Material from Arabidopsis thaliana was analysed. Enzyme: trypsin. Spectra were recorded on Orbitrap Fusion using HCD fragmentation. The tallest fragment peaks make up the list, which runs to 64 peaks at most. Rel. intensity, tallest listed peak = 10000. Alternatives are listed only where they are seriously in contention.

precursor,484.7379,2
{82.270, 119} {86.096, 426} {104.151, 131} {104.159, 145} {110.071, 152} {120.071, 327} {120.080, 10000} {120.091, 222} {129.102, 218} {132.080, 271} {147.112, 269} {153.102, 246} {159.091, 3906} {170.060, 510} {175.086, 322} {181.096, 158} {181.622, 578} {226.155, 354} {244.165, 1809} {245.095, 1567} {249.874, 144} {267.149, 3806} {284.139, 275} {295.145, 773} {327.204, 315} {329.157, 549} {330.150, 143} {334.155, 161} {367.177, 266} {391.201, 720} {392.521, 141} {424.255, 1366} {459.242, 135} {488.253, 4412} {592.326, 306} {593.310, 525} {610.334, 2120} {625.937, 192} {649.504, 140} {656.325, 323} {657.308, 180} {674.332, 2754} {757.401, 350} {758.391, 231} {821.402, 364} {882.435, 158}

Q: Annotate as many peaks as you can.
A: 120.080 (immonium F) | 129.102 (y1-H2O) | 147.112 (y1) | 159.091 (immonium W) | 226.155 (y2-H2O) | 244.165 (y2) | 245.095 (int PM(+15.99)) | 267.149 (a2) | 284.139 (int WP) | 295.145 (b2) | 327.204 (y3-CH4SO) | 329.157 (y5-NH3^2+) | 334.155 (int FW) | 391.201 (y3) | 424.255 (y4-CH4SO) | 488.253 (y4) | 610.334 (y5-CH4SO) | 657.308 (y5-NH3) | 674.332 (y5) | 757.401 (y6-CH4SO) | 821.402 (y6)

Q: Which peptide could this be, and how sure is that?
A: FFWPM(+15.99)PK
ID confidence: firm, 99%
Next best: nothing close

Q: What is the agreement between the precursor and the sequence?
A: theoretical_mz=484.7386; error=-1.4 ppm.